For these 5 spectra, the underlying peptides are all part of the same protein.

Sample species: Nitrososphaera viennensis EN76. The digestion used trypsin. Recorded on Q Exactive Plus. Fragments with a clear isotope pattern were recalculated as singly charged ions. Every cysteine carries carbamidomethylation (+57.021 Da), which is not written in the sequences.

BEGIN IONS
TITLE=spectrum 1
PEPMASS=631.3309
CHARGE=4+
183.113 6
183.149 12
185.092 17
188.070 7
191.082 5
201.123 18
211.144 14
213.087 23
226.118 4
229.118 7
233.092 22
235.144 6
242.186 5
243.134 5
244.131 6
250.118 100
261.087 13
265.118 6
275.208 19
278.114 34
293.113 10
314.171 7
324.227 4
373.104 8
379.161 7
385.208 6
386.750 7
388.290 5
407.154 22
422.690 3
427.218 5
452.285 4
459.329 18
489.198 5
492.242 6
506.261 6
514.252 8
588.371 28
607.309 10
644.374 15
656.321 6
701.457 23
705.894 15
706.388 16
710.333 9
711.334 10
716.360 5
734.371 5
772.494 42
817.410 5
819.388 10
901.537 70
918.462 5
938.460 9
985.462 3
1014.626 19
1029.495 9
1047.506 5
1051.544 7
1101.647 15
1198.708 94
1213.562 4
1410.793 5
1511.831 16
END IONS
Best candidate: NYEVYDKVTPDPSIEAIEAIKK
Match probability: 99%
Explained peaks: 183.113 internal VT-H2O; 185.092 internal PS; 201.123 internal VT; 213.087 internal PD; 229.118 internal EV; 242.186 internal IK; 243.134 internal IE; 244.131 internal DK; 250.118 a2; 261.087 b2-NH3; 265.118 internal YE-CO; 275.208 y2; 278.114 b2; 293.113 internal YE; 314.171 internal IEA; 379.161 a3; 385.208 internal AIEA; 386.750 y7++; 388.290 y3; 407.154 b3; 427.218 internal PSIE; 459.329 y4; 489.198 b4-NH3; 506.261 internal VYDK; 588.371 y5; 701.457 y6; 705.894 y13++; 711.334 b12++; 772.494 y7; 901.537 y8; 1014.626 y9; 1101.647 y10; 1198.708 y11; 1410.793 y13; 1511.831 y14

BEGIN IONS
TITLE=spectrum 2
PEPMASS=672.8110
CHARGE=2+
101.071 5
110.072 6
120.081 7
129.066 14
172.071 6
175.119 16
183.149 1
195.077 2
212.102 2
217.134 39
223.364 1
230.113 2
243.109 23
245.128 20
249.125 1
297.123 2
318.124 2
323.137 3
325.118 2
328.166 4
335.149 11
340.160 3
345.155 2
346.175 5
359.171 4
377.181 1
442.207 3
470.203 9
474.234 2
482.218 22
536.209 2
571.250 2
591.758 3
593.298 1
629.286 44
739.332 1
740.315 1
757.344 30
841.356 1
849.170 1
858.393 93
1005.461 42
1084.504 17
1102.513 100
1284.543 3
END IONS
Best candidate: AGNPFTQFFCR
Match probability: 99%
Explained peaks: 101.071 a2; 120.081 imm. F; 129.066 b2; 172.071 internal GN; 175.119 y1; 212.102 internal NP; 217.134 internal PF-CO; 230.113 internal TQ; 243.109 b3; 245.128 internal PF; 249.125 internal FT; 318.124 y2-NH3; 323.137 b4-NH3; 328.166 internal PFT-H2O; 335.149 y2; 340.160 b4; 346.175 internal PFT; 359.171 internal NPF; 377.181 internal FTQ; 470.203 b5-NH3; 474.234 internal PFTQ; 482.218 y3; 571.250 b6-NH3; 629.286 y4; 740.315 y5-NH3; 757.344 y5; 858.393 y6; 1005.461 y7; 1084.504 y8-H2O; 1102.513 y8

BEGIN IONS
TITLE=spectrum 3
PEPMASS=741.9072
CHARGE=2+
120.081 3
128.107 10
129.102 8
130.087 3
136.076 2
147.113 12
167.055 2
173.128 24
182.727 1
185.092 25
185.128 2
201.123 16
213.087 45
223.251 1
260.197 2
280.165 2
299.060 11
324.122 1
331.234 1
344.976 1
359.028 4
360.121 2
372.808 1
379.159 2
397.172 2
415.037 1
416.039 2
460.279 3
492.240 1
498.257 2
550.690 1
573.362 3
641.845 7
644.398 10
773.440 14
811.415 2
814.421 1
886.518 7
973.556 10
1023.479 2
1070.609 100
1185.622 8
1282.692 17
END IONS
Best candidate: VTPDPSIEAIEAIK
Match probability: 99%
Explained peaks: 129.102 y1-H2O; 130.087 y1-NH3; 147.113 y1; 173.128 a2; 185.092 internal PS; 185.128 internal AI; 201.123 b2; 213.087 internal PD; 260.197 y2; 280.165 b3-H2O; 331.234 y3; 397.172 internal PDPS; 460.279 y4; 492.240 b5-H2O; 498.257 internal PSIEA; 573.362 y5; 641.845 y12++; 644.398 y6; 773.440 y7; 886.518 y8; 973.556 y9; 1070.609 y10; 1185.622 y11; 1282.692 y12

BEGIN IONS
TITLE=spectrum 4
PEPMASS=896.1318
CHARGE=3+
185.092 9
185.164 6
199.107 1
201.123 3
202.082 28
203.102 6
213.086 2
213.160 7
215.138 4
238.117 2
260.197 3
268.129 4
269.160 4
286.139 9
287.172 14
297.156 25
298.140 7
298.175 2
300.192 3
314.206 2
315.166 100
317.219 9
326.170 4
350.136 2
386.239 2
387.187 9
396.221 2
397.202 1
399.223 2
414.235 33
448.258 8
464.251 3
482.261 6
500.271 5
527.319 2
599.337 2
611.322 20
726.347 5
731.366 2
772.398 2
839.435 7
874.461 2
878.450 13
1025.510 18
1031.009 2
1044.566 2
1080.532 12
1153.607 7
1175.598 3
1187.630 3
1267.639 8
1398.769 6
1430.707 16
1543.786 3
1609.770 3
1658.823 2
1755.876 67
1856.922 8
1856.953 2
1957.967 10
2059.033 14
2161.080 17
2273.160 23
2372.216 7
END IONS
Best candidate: NSLVITTTTPDIYNKWLDYMGIK
Match probability: 99%
Explained peaks: 185.092 internal PD-CO; 185.164 internal LV-CO; 199.107 internal TP; 201.123 internal SL; 202.082 b2; 203.102 internal TT; 213.086 internal PD; 213.160 internal LV; 215.138 internal IT; 260.197 y2; 287.172 a3; 297.156 b3-H2O; 298.140 b3-NH3; 300.192 y3-NH3; 314.206 internal VIT; 315.166 b3; 317.219 y3; 326.170 internal PDI; 386.239 a4; 396.221 b4-H2O; 397.202 b4-NH3; 414.235 b4; 448.258 y4; 527.319 b5; 611.322 y5; 726.347 y6; 731.366 internal PDIYNK; 772.398 y12++; 839.435 y7; 878.450 y14++; 1025.510 y8; 1080.532 y18++; 1153.607 y9; 1267.639 y10; 1430.707 y11; 1543.786 y12; 1658.823 y13; 1755.876 y14; 1856.922 y15; 1957.967 y16; 2059.033 y17; 2273.160 y19; 2372.216 y20

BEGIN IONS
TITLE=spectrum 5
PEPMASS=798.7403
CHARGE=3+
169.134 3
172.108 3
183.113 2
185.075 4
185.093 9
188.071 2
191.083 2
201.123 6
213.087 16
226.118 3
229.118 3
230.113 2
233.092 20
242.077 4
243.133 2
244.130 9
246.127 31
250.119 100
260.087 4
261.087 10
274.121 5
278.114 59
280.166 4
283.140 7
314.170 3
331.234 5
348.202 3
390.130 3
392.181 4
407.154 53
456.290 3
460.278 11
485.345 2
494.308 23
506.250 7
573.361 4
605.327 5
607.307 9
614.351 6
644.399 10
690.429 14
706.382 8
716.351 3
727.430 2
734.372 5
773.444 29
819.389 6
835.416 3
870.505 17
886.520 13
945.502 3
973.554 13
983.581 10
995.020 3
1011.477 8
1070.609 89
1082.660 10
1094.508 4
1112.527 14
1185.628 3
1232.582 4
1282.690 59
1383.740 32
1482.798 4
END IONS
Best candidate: NYEVYDKVTPDPSIEAIEAIK
Match probability: 99%
Explained peaks: 183.113 internal VT-H2O; 185.093 internal PS; 201.123 internal VT; 213.087 internal PD; 229.118 internal EV; 243.133 internal IE; 244.130 internal DK; 250.119 a2; 261.087 b2-NH3; 278.114 b2; 314.170 internal IEA; 331.234 y3; 390.130 b3-NH3; 392.181 internal YEV; 407.154 b3; 460.278 y4; 506.250 b8++; 573.361 y5; 644.399 y6; 773.444 y7; 886.520 y8; 973.554 y9; 1011.477 b8; 1070.609 y10; 1094.508 b9-H2O; 1112.527 b9; 1185.628 y11; 1282.690 y12; 1383.740 y13; 1482.798 y14

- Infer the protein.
  Putative iron-containing alcohol dehydrogenase (NVIE_027580, A0A060HPH1).

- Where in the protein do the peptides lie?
  NSLVITTTTPDIYNKWLDYMGIK (25-47), NYEVYDKVTPDPSIEAIEAIK (48-68), NYEVYDKVTPDPSIEAIEAIKK (48-69), VTPDPSIEAIEAIK (55-68), AGNPFTQFFCR (174-184).

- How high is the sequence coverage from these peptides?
  They cover 18% of the protein, 56 of its 316 residues.